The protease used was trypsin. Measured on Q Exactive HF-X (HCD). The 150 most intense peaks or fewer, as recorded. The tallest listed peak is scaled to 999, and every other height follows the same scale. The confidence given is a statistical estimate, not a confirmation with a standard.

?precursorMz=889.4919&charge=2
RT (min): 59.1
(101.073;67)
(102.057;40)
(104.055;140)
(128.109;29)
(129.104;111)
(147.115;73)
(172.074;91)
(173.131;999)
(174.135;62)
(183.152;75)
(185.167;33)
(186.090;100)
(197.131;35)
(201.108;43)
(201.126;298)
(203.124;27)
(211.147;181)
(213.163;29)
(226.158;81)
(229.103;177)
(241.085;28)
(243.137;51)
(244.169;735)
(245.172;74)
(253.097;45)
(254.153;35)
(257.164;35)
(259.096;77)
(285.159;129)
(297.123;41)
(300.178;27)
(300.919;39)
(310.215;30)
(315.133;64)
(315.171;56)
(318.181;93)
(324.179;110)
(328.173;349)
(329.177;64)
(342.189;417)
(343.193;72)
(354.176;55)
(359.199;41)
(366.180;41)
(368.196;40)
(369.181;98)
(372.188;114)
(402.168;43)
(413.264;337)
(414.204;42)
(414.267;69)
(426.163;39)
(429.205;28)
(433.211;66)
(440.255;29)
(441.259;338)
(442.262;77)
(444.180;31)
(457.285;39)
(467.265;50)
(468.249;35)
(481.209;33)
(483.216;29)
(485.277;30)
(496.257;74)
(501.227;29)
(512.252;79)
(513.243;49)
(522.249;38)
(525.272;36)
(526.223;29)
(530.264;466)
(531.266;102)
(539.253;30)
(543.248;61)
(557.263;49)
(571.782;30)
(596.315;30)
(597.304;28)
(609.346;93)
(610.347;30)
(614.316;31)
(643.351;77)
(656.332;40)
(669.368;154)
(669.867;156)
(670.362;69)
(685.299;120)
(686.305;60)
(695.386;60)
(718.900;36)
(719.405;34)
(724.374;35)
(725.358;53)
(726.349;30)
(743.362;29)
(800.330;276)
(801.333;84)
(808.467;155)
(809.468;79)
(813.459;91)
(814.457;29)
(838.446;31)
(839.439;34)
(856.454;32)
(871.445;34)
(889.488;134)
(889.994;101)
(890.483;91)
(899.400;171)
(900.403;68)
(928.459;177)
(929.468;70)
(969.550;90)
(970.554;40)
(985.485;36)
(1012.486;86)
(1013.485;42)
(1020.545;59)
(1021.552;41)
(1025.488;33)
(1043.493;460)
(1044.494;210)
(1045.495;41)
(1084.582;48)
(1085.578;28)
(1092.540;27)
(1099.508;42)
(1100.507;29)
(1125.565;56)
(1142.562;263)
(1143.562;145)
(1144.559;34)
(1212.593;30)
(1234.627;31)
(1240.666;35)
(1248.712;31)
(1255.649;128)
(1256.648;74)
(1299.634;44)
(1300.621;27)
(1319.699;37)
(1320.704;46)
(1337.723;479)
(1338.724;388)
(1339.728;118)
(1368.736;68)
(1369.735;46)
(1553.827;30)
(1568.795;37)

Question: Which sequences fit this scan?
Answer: LPMVPGVDGVGLLPN(+0.98)GNK
Match confidence: 95%

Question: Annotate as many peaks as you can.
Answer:
- 1337.723: y14
- 530.264: y5
- 342.189: b3
- 1338.724: y14 13C
- 328.173: internal-PMV
- 441.259: b4
- 413.264: a4
- 211.147: b2
- 669.867: y14^2 13C
- 669.368: y14^2
- 104.055: imm. M
- 889.488: prec^2
- 1339.728: y14 13C2
- 129.104: y1-18
- 324.179: b3-18
- 531.266: y5 13C
- 889.994: prec^2 13C
- 369.181: internal-PGVD
- 318.181: y3
- 813.459: y8
- 969.550: y10
- 643.351: y6
- 442.262: b4 13C
- 183.152: a2
- 147.115: y1
- 343.193: b3 13C
- 670.362: y14^2 13C2
- 414.267: a4 13C
- 433.211: y4
- 329.177: internal-PMV 13C
- 1084.582: y11
- 1320.704: y14-17
- 970.554: y10 13C
- 525.272: internal-PGVDGV
- 718.900: y15^2
- 254.153: internal-VPG
- 1240.666: y13
- 719.405: y15^2 13C
- 1248.712: b13
- 485.277: y10^2
- 814.457: y8 13C
- 1085.578: y11 13C

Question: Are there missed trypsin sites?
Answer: The peptide contains none.

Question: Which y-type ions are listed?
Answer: y1, y3, y4, y5, y6, y8, y10, y11, y13, y14 and y15.